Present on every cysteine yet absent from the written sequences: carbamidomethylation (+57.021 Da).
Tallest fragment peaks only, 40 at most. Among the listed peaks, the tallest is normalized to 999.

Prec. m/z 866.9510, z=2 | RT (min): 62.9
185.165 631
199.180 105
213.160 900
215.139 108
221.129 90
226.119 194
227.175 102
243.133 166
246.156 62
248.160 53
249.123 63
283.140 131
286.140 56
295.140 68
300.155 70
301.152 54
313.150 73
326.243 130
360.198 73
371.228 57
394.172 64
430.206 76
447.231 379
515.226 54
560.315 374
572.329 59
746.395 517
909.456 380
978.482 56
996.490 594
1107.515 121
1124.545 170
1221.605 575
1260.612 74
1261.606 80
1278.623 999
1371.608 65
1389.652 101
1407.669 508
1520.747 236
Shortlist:
1) VLLEGPQSYWLSNAR: very high, 99%
Mods: none | Formula: C79H121N21O23 | Theoretical neutral mass: 1731.8944 Da | Matched intensity: 93% | Backbone bonds with an ion: 12 of 14
Marked peaks: 185.165: a2, 199.180: internal LL-CO, 213.160: b2, 215.139: internal LE-CO, 226.119: internal PQ, 227.175: internal LL, 243.133: internal LE, 246.156: y2, 283.140: internal GPQ, 295.140: internal PQS-H2O, 300.155: internal LEG, 313.150: internal PQS, 326.243: b3, 360.198: y3, 430.206: y4-NH3, 447.231: y4, 560.315: y5, 746.395: y6, 909.456: y7, 978.482: y8-H2O, 996.490: y8, 1107.515: y9-NH3, 1124.545: y9, 1221.605: y10, 1260.612: y11-H2O, 1261.606: y11-NH3, 1278.623: y11, 1389.652: y12-H2O, 1407.669: y12, 1520.747: y13

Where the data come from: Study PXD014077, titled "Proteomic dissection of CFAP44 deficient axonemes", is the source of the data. The specimen is from Leishmania mexicana MHOM/GT/2001/U1103. Conditions of this sample: strain: MHOM/GT/2001/U1103 Cas9 T7; material: flagellar skeletons (axonemes) of promastigotes; genotype: parental (Cas9 T7); extract: detergent- and salt-insoluble flagellar skeleton fraction. Proteins were cut into peptides with trypsin. How were the spectra acquired? On Q Exactive, using HCD.